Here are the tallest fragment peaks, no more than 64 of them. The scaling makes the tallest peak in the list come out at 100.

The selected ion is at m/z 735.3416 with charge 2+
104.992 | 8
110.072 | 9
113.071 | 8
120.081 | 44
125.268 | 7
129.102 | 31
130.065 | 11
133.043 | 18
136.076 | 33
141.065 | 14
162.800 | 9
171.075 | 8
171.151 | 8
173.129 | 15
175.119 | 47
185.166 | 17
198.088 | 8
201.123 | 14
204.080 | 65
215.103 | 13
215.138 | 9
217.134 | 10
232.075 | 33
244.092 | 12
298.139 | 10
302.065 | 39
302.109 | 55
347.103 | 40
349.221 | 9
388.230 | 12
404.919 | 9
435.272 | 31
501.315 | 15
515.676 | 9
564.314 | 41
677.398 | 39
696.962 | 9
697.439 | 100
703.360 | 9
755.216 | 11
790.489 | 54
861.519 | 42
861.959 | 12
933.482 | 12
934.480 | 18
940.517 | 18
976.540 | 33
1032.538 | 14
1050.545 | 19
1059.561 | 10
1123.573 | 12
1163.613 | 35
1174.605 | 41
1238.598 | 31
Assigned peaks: {"y1+": 175.119, "y3+": 435.272, "y4+": 564.314, "y5+": 677.398, "y6+": 790.489, "y7+": 861.519, "y8+": 976.540, "y9+": 1123.573, "y10+": 1238.598, "b2+": 232.075, "b3+": 347.103, "y10-CH4SO+": 1174.605, "a1+": 133.043, "a2+": 204.080, "imm F": 120.081}
Leading candidate: C(cam)ADM(ox)DALLEFLR
Conf.: 0.99
Elemental formula: C62H100N16O21S2
Precursor error: -0.3 ppm
Measured neutral mass: 1468.669 Da
Residues whose order the peaks leave open: C1-A2, F10-L11
Probable co-eluting peptide: ELLDHLETVLVNEPVIVNR (3+), giving y3+ 388.230, y4+ 501.315, y6+ 697.439, y8+ 940.517, b9+ 1050.545

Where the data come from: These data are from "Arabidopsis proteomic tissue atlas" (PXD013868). The analysed material came from Arabidopsis thaliana. The sample: strain: Columbia-0; genotype: wild type. The protein sample was treated with trypsin for digestion. Fragmentation by HCD; spectra measured on Q Exactive HF.